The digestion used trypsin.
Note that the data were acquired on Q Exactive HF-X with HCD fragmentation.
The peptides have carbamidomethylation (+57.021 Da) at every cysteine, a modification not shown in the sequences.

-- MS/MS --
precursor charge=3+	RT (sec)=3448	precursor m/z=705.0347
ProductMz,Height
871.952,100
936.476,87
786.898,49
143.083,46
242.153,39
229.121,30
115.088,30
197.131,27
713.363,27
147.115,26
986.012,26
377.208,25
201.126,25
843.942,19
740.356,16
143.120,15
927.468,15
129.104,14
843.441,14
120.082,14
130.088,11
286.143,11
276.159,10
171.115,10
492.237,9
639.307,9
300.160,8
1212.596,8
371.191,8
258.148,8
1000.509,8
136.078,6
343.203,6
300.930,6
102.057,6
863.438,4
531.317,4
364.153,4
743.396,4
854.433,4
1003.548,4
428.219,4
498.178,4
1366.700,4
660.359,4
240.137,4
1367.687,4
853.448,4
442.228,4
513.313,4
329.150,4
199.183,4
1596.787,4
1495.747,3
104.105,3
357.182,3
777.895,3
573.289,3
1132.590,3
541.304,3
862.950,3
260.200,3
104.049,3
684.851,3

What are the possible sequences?
AAVEGLFGRPDFITFDTEK
Estimated confidence: almost certain

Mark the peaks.
147.115 y1
276.159 y2
377.208 y3
492.237 y4
639.307 y5
740.356 y6
853.448 y7
1000.509 y8
1212.596 y10
684.851 y11++
713.363 y12++
786.898 y13++
843.441 y14++
871.952 y15++
936.476 y16++
986.012 y17++
143.083 b2
242.153 b3
428.219 b5
541.304 b6
129.104 y1-H2O
130.088 y1-NH3
258.148 y2-H2O
777.895 y13-H2O++
862.950 y15-H2O++
863.438 y15-NH3++
927.468 y16-H2O++
115.088 a2
513.313 a6
143.120 int(AV-CO)
171.115 int(AV)
201.126 int(VE-CO)
229.121 int(VE)
286.143 int(VEG)
300.160 int(AVE)
357.182 int(AVEG)
364.153 int(TFD)
102.057 immonium E
120.082 immonium F
843.942 y14++ isotope

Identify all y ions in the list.
y1, y2, y3, y4, y5, y6, y7, y8, y10, y11, y12, y13, y14, y15, y16 and y17.